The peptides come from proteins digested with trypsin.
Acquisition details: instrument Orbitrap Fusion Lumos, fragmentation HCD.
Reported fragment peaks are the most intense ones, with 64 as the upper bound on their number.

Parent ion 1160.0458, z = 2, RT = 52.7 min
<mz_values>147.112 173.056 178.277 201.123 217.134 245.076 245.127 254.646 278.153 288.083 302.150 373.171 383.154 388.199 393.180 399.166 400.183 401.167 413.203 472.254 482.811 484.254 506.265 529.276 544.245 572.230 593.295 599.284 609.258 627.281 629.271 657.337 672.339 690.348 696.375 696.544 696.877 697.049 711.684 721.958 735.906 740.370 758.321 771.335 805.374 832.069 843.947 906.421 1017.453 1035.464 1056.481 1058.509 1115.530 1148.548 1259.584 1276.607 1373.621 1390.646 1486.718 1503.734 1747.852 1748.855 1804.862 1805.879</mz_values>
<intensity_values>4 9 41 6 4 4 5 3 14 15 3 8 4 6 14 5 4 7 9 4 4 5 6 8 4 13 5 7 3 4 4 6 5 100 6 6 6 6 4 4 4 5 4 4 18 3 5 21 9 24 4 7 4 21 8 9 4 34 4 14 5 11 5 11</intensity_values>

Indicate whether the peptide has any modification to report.
Yes. The peptide carries the following: carbamylation on the N-terminus.

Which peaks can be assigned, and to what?
147.112 y1
173.056 b1
201.123 internal-SL
217.134 internal-PF-CO
245.127 internal-PF
278.153 y2
288.083 b2
302.150 internal-GPF
373.171 a3
383.154 b3-H2O
393.180 y3
400.183 internal-DLNG
401.167 b3
413.203 internal-DPSL
472.254 internal-PFLN
506.265 y4
544.245 internal-PSLDM
572.230 b5
593.295 y5
672.339 y6-H2O
690.348 y6
805.374 y7
906.421 y8
1017.453 y9-H2O
1035.464 y9
1148.548 y10
1259.584 y11-NH3
1276.607 y11
1373.621 y12-NH3
1390.646 y12
1486.718 y13-NH3
1503.734 y13
1747.852 y15
1804.862 y16

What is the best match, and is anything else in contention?
[+43.0058]-EDLNGPFLNQLETDPSLDMK, good

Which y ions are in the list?
y1, y2, y3, y4, y5, y6, y7, y8, y9, y10, y11, y12, y13, y15 and y16.